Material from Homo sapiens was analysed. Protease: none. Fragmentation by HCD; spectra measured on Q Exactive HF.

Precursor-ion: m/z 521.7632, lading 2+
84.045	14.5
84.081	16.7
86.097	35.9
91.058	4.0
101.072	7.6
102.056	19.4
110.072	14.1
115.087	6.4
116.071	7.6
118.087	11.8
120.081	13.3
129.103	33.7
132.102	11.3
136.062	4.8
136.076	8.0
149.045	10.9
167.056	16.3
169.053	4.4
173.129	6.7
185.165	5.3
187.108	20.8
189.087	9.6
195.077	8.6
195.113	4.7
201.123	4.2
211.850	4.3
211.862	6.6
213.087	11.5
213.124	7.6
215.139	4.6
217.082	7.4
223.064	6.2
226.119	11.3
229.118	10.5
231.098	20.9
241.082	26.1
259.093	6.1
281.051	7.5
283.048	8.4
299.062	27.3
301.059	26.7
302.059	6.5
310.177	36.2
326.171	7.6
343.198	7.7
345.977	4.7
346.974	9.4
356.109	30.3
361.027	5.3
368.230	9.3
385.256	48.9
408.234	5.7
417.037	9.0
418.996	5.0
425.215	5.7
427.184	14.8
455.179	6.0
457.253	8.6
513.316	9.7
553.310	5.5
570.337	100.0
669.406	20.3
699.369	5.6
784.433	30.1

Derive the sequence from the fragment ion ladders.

A precursor at m/z 521.7632 with charge 2+ means a neutral mass of 1041.512 Da.

Stepping through the y ions from the C-terminus, beginning from water plus a proton (19.018):
y1 132.102: +113.084 = L/I
y3 385.256: +253.154 = a gap, perhaps P + R
y4 513.316: +128.060 = Q
y5 570.337: +57.021 = G
y6 669.406: +99.069 = V
y7 784.433: +115.027 = D
What is left from the last y ion to MH+: 258.09 = a gap consistent with E + E

From these steps alone: [gap 258.09]DVGQ[gap 253.154]L. Mass does not tell L from I, so L stands for either.

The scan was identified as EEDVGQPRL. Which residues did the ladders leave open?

- EE: calculated 258.085, observed 258.09
- PR: calculated 253.154, observed 253.154
Total: 1041.509 Da calculated, 1041.512 Da from the precursor.

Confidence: firm, 99%
Assigned peaks: y1 at 132.102; y3 at 385.256; y4 at 513.316; y5 at 570.337; y6 at 669.406; y7 at 784.433; b2 at 259.093; y3-NH3 at 368.230; y5-NH3 at 553.310; b2-H2O at 241.082; b3-H2O at 356.109; b4-H2O at 455.179; a1 at 102.056; a2 at 231.098; int QP at 226.119; immonium E-H2O at 84.045; immonium L/I at 86.097; immonium Q at 101.072